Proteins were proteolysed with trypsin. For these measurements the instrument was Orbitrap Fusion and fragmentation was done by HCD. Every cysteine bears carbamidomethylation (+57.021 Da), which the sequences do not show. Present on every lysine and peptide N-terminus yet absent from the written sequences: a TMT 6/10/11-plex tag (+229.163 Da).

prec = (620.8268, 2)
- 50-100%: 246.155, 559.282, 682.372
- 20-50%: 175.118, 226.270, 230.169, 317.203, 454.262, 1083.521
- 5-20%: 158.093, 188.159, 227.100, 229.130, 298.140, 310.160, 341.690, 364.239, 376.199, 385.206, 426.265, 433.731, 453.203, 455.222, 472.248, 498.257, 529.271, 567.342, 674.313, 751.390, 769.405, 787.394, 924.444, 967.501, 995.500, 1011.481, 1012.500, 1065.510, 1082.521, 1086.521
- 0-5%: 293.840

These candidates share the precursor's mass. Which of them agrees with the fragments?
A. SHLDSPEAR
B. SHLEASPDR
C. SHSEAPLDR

It's A: SHLDSPEAR.

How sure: 99%
Peaks accounted for:
175.12: y1 +R
246.16: y2 +A
472.25: y4 +PE
559.28: y5 +S
674.31: y6 +D
787.39: y7 +L
924.44: y8 +H
317.20: b1 +S
454.26: b2 +H
567.34: b3 +L
682.37: b4 +D
341.69: b4^2
769.41: b5 +S
385.21: b5^2
433.73: b6^2 +P
995.50: b7 +E
498.26: b7^2
158.09: y1-NH3
229.13: y2-NH3
455.22: y4-NH3
751.39: b5-H2O
376.20: b5-H2O^2
426.27: a2
967.50: a7
227.10: int. PE
298.14: int. PEA
230.17: tag ion